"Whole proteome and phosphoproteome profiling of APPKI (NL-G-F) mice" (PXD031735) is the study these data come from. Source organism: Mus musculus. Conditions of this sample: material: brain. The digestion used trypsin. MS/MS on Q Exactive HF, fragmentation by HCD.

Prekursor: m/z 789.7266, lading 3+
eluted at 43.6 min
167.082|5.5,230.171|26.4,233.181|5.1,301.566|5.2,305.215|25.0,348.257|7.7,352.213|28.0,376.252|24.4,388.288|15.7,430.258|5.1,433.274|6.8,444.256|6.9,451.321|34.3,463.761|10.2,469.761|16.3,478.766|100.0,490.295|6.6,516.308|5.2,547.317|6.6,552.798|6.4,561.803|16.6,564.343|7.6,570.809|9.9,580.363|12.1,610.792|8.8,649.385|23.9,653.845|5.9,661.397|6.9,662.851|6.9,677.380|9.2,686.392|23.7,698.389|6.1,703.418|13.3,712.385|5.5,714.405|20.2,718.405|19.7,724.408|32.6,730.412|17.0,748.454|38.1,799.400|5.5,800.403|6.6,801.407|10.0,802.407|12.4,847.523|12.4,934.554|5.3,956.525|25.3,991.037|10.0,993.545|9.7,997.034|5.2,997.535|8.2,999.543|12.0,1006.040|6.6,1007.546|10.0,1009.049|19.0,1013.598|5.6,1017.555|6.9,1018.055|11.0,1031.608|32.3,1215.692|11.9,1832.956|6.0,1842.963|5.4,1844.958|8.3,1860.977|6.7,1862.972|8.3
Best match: (tmtpro)-AGGGRPSS(ph)PSPSVVS(ph)EK(tmtpro) [secure]
Precursor error: +2.1 ppm; Protein match: Calcium-dependent secretion activator 1 (Cadps, Q80TJ1); Protein's organism: Mus musculus; Precursor neutral mass: 2366.158 Da; Order not shown by the fragments: P6-S7, S8-S15
Fragment ions: [(305.215, "tag ion"), (348.257, "a1"), (352.213, "b5²⁺"), (376.252, "b1"), (433.274, "b2"), (444.256, "b7²⁺"), (451.321, "y1"), (478.766, "b8-H3PO4²⁺"), (490.295, "b3"), (516.308, "y7-H3PO4²⁺"), (547.317, "b4"), (570.809, "b10-H3PO4²⁺"), (580.363, "y2"), (610.792, "b10-H2O²⁺"), (649.385, "y3-H3PO4"), (662.851, "b12-H3PO4²⁺"), (686.392, "b5-NH3"), (703.418, "b5"), (712.385, "b13-H3PO4²⁺"), (748.454, "y4-H3PO4"), (847.523, "y5-H3PO4"), (934.554, "y6-H3PO4"), (956.525, "b8-H3PO4"), (1031.608, "y7-H3PO4"), (1215.692, "y9-H3PO4")]